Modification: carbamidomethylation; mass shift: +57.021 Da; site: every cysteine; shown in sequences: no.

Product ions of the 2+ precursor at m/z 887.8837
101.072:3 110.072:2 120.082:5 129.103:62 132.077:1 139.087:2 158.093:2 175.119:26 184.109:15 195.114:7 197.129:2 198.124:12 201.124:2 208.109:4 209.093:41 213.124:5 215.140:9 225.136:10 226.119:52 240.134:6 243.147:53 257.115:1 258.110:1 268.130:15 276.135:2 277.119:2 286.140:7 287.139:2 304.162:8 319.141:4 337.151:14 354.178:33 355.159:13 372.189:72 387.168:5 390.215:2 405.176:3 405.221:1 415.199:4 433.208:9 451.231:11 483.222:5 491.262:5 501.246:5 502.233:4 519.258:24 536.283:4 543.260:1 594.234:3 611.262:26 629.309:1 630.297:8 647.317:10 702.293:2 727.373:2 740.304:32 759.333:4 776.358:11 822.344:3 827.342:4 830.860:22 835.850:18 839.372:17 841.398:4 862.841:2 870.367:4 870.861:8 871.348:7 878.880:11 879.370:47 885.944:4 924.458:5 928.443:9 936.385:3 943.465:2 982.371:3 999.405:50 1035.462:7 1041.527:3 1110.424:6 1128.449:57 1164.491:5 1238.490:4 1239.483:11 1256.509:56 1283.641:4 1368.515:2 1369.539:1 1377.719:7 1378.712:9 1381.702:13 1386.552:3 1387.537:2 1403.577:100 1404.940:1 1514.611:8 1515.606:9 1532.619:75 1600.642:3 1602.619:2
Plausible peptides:
#1 NKEFQECVECFER	secure, 99%
Modified residues: only the fixed ones; Elemental formula: C74H111N21O26S2; Calculated mass: 1773.7451 Da; Precursor error: +4.4 ppm; Backbone bonds with an ion: 12 of 12; Source protein: Tetratricopeptide repeat protein 27 (TTC27, Q6P3X3); Species: Homo sapiens
Peak identities:
Imm-Q	101.07
Imm-F	120.08
y1-NH3	158.09
y1	175.12
b2-H2O	225.14
b2-NH3	226.12
b2	243.15
int. QE	258.11
int. FQ	276.14
int. EF	277.12
y2-NH3	287.14
y2	304.16
b3-H2O	354.18
b3-NH3	355.16
b3	372.19
int. EFQ-H2O	387.17
int. EFQ	405.18
y3	451.23
a4	491.26
b4-H2O	501.25
b4-NH3	502.23
b4	519.26
y4-NH3	594.23
y4	611.26
b5-H2O	629.31
b5	647.32
y10 2+	702.29
y5	740.30
b6-NH3	759.33
b6	776.36
y6-NH3	822.34
y12 2+	830.86
y6	839.37
parent-H2O 2+	878.88
parent-NH3 2+	879.37
b7	936.39
y7-NH3	982.37
y7	999.41
b8	1035.46
y8	1128.45
b9	1164.49
y9-H2O	1238.49
y9-NH3	1239.48
y9	1256.51
y10-NH3	1386.55
y10	1403.58
y11-H2O	1514.61
y11-H2O iso1	1515.61
y11	1532.62
b12	1600.64

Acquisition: This sample is of Homo sapiens origin. The sample: extract: whole proteome; method: triplex SILAC (light/medium/heavy), basic reversed-phase fractionation, Q Exactive; silac mix: light DMSO, medium lenalidomide 1 uM, heavy lenalidomide 10 uM; fraction: 13. Peptides were produced with trypsin as the protease. Fragmentation method: HCD.